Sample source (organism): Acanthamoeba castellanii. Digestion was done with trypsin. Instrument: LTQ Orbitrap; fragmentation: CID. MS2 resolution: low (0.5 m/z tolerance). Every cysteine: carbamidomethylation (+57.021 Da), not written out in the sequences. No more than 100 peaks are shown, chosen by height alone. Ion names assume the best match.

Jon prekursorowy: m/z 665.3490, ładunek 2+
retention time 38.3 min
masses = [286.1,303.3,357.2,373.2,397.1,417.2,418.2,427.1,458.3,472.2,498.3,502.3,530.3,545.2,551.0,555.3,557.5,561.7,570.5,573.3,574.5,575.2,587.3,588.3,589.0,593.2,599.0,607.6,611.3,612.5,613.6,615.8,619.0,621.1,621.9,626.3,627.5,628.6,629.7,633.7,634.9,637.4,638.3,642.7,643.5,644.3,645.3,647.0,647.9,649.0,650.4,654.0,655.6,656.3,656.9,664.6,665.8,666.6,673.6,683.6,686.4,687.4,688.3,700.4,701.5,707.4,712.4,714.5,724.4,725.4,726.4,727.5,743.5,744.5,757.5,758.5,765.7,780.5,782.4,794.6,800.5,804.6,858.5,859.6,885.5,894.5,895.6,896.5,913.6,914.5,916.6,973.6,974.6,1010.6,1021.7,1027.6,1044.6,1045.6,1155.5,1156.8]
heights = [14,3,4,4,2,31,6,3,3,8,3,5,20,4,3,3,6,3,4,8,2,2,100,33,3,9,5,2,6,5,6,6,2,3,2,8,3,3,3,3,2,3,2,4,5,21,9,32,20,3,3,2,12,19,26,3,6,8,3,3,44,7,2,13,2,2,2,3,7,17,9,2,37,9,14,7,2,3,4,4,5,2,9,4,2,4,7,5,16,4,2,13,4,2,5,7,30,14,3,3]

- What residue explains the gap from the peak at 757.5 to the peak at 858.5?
  Difference 101.0, in line with threonine (T) (residue mass 101.0).

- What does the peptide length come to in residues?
  Its length is 12 residues.

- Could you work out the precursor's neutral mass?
  That works out to 1328.683 Da: (m/z − 1.00728) × 2.

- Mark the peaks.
  * 303.3 = y2
* 417.2 = y3
* 530.3 = y4
* 587.3 = y5
* 686.4 = y6
* 757.5 = y7
* 858.5 = y8
* 973.6 = y9
* 1044.6 = y10
* 286.1 = b2
* 357.2 = b3
* 472.2 = b4
* 573.3 = b5
* 644.3 = b6
* 743.5 = b7
* 913.6 = b9
* 555.3 = b5-H2O
* 626.3 = b6-H2O
* 725.4 = b7-H2O
* 782.4 = b8-H2O
* 895.6 = b9-H2O
* 656.3 = p-H2O(2+)
* 418.2 = y3 iso1
* 588.3 = y5 iso1
* 627.5 = b6-H2O iso1
* 645.3 = b6 iso1
* 687.4 = y6 iso1
* 726.4 = b7-H2O iso1
* 744.5 = b7 iso1
* 758.5 = y7 iso1
* 859.6 = y8 iso1
* 896.5 = b9-H2O iso1
* 914.5 = b9 iso1
* 974.6 = y9 iso1
* 1045.6 = y10 iso1

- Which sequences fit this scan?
  - VWADTAVGLNQR | 99%

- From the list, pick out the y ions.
  y2, y3, y4, y5, y6, y7, y8, y9 and y10.

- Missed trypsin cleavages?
  No site was missed.